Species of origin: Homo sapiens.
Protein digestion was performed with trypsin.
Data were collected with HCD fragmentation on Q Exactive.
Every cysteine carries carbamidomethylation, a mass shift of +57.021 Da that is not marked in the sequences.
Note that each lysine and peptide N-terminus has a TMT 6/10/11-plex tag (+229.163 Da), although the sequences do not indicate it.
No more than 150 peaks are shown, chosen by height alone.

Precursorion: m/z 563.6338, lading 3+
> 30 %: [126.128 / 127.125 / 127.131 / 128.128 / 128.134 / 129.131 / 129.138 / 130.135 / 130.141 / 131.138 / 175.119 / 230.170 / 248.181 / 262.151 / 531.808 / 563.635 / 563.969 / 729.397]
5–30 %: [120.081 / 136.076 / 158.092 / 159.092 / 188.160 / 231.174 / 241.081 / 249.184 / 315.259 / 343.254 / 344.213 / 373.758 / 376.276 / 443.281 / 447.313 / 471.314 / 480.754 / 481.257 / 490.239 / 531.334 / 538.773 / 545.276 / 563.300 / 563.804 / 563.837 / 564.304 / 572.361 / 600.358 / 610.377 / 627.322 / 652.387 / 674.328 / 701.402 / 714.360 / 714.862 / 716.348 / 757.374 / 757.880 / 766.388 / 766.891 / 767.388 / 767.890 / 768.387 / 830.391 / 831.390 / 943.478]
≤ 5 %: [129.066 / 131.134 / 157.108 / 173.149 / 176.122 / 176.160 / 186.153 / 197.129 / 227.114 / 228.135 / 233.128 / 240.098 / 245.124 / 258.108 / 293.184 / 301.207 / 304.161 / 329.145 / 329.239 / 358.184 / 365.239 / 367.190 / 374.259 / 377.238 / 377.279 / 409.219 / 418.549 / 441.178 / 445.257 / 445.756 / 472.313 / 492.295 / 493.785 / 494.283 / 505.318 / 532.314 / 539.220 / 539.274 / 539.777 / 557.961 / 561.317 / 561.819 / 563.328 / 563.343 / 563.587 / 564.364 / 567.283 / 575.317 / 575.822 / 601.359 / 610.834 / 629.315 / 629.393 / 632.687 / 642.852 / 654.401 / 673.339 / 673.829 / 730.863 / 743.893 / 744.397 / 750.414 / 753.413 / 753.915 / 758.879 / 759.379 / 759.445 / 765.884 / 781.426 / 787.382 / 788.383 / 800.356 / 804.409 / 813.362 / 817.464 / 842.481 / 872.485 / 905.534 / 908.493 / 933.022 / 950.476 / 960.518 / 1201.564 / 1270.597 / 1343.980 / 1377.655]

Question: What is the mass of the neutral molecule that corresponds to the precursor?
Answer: 1687.880 Da, from (m/z − 1.00728) × 3.

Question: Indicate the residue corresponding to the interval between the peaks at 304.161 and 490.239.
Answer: A gap of 186.078 fits tryptophan (W), residue mass 186.079.

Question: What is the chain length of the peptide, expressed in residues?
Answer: Its length is 11 residues.

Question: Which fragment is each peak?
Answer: 175.119 (y1 +R), 304.161 (y2 +E), 490.239 (y3 +W), 367.190 (y5 2+ +SR), 480.754 (y7 2+ +LN), 545.276 (y8 2+ +E), 673.829 (y10 2+ +QE), 343.254 (b1 +I), 471.314 (b2 +Q), 600.358 (b3 +E), 729.397 (b4 +E), 842.481 (b5 +L), 157.108 (y1-H2O), 158.092 (y1-NH3), 629.315 (y4-NH3), 716.348 (y5-NH3), 358.184 (y5-H2O 2+), 830.391 (y6-NH3), 943.478 (y7-NH3), 1201.564 (y9-NH3), 315.259 (a1), 572.361 (a3), 701.402 (a4), 557.961 (parent-NH3 3+), 563.635 (parent 3+), 159.092 (immonium W), 230.170 (tag ion), 126.128 (tag reporter), 127.125 (tag reporter), 127.131 (tag reporter), 128.128 (tag reporter), 128.134 (tag reporter), 129.131 (tag reporter), 129.138 (tag reporter), 130.135 (tag reporter), 130.141 (tag reporter), 131.134 (tag reporter), 131.138 (tag reporter), 176.122 (y1 iso1), 231.174 (tag ion iso1), 472.313 (b2 iso1), 481.257 (y7 2+ iso1), 563.969 (parent 3+ iso1), 564.304 (parent 3+ iso2), 601.359 (b3 iso1), 831.390 (y6-NH3 iso1)

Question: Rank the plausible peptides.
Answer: IQEELNSRWER [confident, 99%]

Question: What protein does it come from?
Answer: Microtubule-actin cross-linking factor 1, isoforms 1/2/3/4/5 (MACF1, Q9UPN3), residues 4550 to 4560.

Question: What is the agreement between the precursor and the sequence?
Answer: The calculated m/z equals 563.6354; accordingly, the error equals -2.9 ppm.

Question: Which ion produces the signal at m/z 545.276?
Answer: m/z 545.276 is due to y8 2+, that is, the last 8 residues (ELNSRWER), charge 2+.

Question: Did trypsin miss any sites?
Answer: Missed sites: 1, after R8.